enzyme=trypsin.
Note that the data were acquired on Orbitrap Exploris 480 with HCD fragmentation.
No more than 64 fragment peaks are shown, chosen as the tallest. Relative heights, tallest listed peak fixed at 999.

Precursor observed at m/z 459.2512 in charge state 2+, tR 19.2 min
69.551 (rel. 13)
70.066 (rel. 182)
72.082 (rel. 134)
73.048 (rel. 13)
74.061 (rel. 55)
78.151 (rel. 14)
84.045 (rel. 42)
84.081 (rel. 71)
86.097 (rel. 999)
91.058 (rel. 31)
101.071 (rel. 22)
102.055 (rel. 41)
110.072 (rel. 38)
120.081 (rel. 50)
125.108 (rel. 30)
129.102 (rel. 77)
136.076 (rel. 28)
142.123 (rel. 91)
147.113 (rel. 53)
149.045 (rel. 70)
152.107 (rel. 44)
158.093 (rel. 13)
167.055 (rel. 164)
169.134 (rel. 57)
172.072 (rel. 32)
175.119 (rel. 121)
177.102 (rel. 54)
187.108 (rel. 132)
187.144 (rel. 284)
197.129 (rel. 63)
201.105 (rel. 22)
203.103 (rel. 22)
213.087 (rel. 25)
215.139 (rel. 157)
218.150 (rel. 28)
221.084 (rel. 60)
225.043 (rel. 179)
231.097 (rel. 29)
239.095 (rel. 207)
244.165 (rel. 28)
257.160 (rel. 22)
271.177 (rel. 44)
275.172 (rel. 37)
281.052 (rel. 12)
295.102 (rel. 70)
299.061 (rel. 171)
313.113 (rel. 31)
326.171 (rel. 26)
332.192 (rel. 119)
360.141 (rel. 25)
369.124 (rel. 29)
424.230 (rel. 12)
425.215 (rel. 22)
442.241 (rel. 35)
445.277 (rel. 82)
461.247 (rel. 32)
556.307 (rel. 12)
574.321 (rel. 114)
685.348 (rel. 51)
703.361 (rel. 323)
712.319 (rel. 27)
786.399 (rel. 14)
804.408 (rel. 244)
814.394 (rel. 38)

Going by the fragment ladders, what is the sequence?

Precursor (2+) at m/z 459.2512: neutral mass 916.488 Da.

y ladder (C-terminus first), start = water + proton (19.018):
y1 147.113: +128.095 = K
y2 218.150: +71.037 = A
y3 275.172: +57.022 = G
y4 332.192: +57.020 = G
y5 445.277: +113.085 = L/I
y6 574.321: +129.044 = E
y7 703.361: +129.040 = E
y8 804.408: +101.047 = T
Step from the final y ion to the whole peptide (MH+): 113.09 = L/I

The matched sequence, LTEELGGAK, has a theoretical mass of 916.487 Da. These steps cannot tell L from I.

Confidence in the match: 0.99
Fragment annotation: 147.113: y1 | 218.150: y2 | 275.172: y3 | 332.192: y4 | 445.277: y5 | 574.321: y6 | 703.361: y7 | 804.408: y8 | 215.139: b2 | 129.102: y1-H2O | 257.160: y3-H2O | 556.307: y6-H2O | 685.348: y7-H2O | 786.399: y8-H2O | 197.129: b2-H2O | 326.171: b3-H2O | 187.144: a2 | 203.103: internal TE-CO | 213.087: internal TE-H2O | 231.097: internal TE | 360.141: internal TEE | 74.061: T immonium | 84.045: E-H2O immonium | 84.081: K-NH3 immonium | 86.097: L/I immonium | 102.055: E immonium